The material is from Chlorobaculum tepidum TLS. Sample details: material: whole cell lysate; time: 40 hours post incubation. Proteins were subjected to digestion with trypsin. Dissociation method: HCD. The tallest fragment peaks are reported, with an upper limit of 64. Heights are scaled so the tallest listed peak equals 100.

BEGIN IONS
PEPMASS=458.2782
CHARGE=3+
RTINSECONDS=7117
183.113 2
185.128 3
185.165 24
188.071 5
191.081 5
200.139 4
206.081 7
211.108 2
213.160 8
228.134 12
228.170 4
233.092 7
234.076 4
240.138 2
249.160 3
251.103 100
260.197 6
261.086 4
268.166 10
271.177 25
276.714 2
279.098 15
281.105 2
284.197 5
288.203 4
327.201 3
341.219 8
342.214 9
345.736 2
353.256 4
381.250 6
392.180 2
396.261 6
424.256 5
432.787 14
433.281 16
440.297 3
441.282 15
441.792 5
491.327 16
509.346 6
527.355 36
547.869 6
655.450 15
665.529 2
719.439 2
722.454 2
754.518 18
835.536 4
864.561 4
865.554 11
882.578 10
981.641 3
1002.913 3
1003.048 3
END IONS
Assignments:
ion	m/z
y2	260.197
y5	527.355
y6	655.450
y7	754.518
y8	882.578
y8++	441.792
y9	981.641
y9++	491.327
y10++	547.869
b2	279.098
b3	392.180
y8-NH3	865.554
y8-NH3++	433.281
b2-H2O	261.086
a2	251.103
int(LV-CO)	185.165
int(VQ-CO)	200.139
int(LV)	213.160
int(VQ)	228.134
int(VK)	228.170
int(PGI)	268.166
int(GIL)	284.197
int(VQV)	327.201
int(LVQ)	341.219
int(PGIL)	381.250
int(KPGI)	396.261
Putative peptide: DYLVQVKPGILK
Match probability: 99%
Not ruled out: none
Mods: none | Calculated mass: 1371.8126 Da | Intensity explained: 70% | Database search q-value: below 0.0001 | Source protein: SbsA Ig-like domain-containing protein (CT2013, Q8KAY5) | Position in protein: 428-439 | Species: Chlorobaculum tepidum | Precursor neutral mass: 1371.813 Da | Stretches of unproven order: D1-Y2, P8-I10, L11-K12